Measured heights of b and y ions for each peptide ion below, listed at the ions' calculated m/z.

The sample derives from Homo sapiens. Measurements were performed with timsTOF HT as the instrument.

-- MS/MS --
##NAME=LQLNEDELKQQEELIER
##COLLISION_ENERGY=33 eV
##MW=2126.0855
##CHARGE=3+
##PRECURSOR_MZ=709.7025
mz height Ion
242.150 19 b2
304.162 19 y2
355.234 24 b3
394.711 29 y6^2+
417.246 37 y3
530.330 25 y4
586.817 19 y9^2+
598.320 46 b5
643.359 26 y10^2+
659.372 35 y5
670.346 31 b11^2+
707.880 52 y11^2+
713.346 32 b6
765.394 37 y12^2+
788.415 28 y6
829.915 41 y13^2+
842.389 26 b7
886.937 100 y14^2+
916.473 24 y7
943.479 44 y15^2+
1007.508 19 y16^2+
1044.532 32 y8
1285.711 20 y10

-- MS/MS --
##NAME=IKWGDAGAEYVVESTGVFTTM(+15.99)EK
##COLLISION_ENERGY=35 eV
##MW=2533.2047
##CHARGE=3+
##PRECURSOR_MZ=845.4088
mz height Ion
464.730 54 b9^2+
524.238 60 y4
546.261 90 b10^2+
558.766 45 y10^2+
595.796 100 b11^2+
623.287 84 y11^2+
625.286 54 y5
645.330 25 b12^2+
709.851 90 b13^2+
772.355 64 y6
799.410 81 b8
832.402 78 b16^2+
871.423 34 y7
928.444 81 y8
928.452 53 b9
1029.492 46 y9
1091.516 69 b10
1116.524 42 y10
1190.584 51 b11
1245.567 71 y11
1289.652 100 b12
1344.635 60 y12
1418.695 34 b13

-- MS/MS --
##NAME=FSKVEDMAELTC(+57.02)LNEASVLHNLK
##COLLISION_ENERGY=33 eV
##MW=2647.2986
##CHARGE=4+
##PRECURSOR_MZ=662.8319
mz height Ion
362.229 53 y6^2+
374.240 43 y3
505.785 68 y9^2+
511.299 44 y4
519.234 100 b9^2+
624.383 45 y5
699.364 69 y12^2+
749.888 47 y13^2+
806.430 62 y14^2+
810.483 48 y7
837.381 27 b7
881.520 50 y8
908.418 34 b8
1010.563 19 y9
1037.461 38 b9

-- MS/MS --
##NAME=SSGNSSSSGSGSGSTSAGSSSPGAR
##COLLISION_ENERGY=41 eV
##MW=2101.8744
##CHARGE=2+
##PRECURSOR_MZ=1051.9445
mz height Ion
433.168 48 b5
487.262 42 y5
574.294 29 y6
718.348 43 y8
876.417 100 y10
1121.518 57 y13
1496.657 32 y18

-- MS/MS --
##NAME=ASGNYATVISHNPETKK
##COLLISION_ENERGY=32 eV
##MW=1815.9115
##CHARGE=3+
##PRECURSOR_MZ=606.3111
mz height Ion
275.208 29 y2
330.141 28 b4
376.255 75 y3
427.230 54 y7^2+
470.746 59 y8^2+
493.204 84 b5
527.288 50 y9^2+
564.241 31 b6
576.822 32 y10^2+
602.351 34 y5
608.291 12 b12^2+
627.346 44 y11^2+
662.865 81 y12^2+
665.289 27 b7
716.394 25 y6
744.396 29 y13^2+
801.418 100 y14^2+
829.928 37 y15^2+
835.910 22 b16^2+
853.453 40 y7
873.444 76 y16^2+
940.485 12 y8
964.473 14 b10
1053.569 12 y9
1152.637 28 y10
1253.685 25 y11

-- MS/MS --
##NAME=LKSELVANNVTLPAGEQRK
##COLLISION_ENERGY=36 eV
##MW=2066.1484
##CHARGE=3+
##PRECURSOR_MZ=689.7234
mz height Ion
393.217 100 y7^2+
431.272 47 y3
485.272 92 b9^2+
571.345 47 b5
585.330 55 b11^2+
617.337 60 y5
663.860 77 y12^2+
670.413 32 b6
688.374 49 y6
699.378 63 y13^2+
748.913 25 y14^2+
785.426 34 y7
855.493 34 b8
898.510 75 y8
913.492 25 y17^2+
999.558 59 y9

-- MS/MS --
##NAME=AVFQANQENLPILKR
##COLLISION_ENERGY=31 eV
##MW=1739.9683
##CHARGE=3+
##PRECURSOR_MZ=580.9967
mz height Ion
313.721 100 y5^2+
416.298 48 y3
555.835 44 y9^2+
612.857 68 y10^2+
626.435 97 y5
648.375 94 y11^2+
712.404 91 y12^2+
739.519 41 y6
759.378 40 b7
785.939 67 y13^2+
853.562 17 y7
982.604 43 y8
1115.548 29 b10
1295.743 28 y11

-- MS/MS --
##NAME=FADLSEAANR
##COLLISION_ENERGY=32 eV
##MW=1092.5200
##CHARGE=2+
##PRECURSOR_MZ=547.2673
mz height Ion
219.113 4 b2
289.162 5 y2
334.140 45 b3
360.199 7 y3
431.236 14 y4
447.224 3 b4
534.256 1 b5
560.279 30 y5
647.311 100 y6
663.298 2 b6
734.336 1 b7
760.395 24 y7
805.373 2 b8
875.422 71 y8
946.459 29 y9

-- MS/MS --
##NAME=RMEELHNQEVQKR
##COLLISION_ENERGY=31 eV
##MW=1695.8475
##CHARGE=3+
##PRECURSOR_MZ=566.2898
mz height Ion
265.674 100 y4^2+
398.692 43 b6^2+
455.714 61 b7^2+
519.743 64 b8^2+
519.776 79 y8^2+
530.341 35 y4
546.234 37 b4
659.318 30 b5
659.383 20 y5
787.442 53 y6
796.377 86 b6
901.485 28 y7